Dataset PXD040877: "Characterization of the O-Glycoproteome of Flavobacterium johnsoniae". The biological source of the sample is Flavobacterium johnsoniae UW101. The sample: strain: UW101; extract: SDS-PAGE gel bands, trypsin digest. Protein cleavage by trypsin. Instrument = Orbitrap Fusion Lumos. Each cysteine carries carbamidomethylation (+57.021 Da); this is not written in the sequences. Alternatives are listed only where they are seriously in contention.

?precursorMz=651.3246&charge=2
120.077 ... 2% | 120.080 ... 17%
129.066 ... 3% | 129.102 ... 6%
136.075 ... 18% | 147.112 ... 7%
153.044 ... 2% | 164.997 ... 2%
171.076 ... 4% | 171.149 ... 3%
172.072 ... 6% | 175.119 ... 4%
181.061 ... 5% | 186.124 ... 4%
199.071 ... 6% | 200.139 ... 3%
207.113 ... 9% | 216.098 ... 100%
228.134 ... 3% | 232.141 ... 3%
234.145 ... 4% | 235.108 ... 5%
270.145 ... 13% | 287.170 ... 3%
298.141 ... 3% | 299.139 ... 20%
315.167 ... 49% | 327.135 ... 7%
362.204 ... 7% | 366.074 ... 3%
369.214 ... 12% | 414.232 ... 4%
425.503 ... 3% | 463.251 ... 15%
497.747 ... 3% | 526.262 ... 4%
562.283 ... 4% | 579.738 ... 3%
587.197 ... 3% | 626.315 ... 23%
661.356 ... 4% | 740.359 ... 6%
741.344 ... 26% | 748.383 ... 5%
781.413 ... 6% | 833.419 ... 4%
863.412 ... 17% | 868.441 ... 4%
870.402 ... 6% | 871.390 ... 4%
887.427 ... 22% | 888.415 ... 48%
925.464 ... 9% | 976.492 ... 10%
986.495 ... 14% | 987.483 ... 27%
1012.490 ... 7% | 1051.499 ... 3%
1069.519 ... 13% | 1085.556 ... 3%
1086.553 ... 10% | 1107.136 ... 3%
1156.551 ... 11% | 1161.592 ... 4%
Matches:
#1 TNVVFN[Deamidated]YTNTK	strong
Error: +3.6 ppm
Matched intensity: 59%
Bonds covered: 8 of 10
From protein: SusC-like TonB-dependent receptor (Fjoh_0403, A5FMY7)
Position in protein: 376-386
Species: Flavobacterium johnsoniae
Marked peaks: 216.098 (b2), 315.167 (b3), 888.415 (y7), 987.483 (y8), 741.344 (y6), 626.315 (y5), 136.075 (Y immonium), 120.080 (F immonium), 463.251 (y4), 1069.519 (y9-NH3), 1086.553 (y9), 362.204 (y3), 147.112 (y1), 129.102 (y1-H2O), 870.402 (y7-H2O), 199.071 (b2-NH3), 414.232 (b4), 871.390 (y7-NH3), 287.170 (a3), 298.141 (b3-NH3)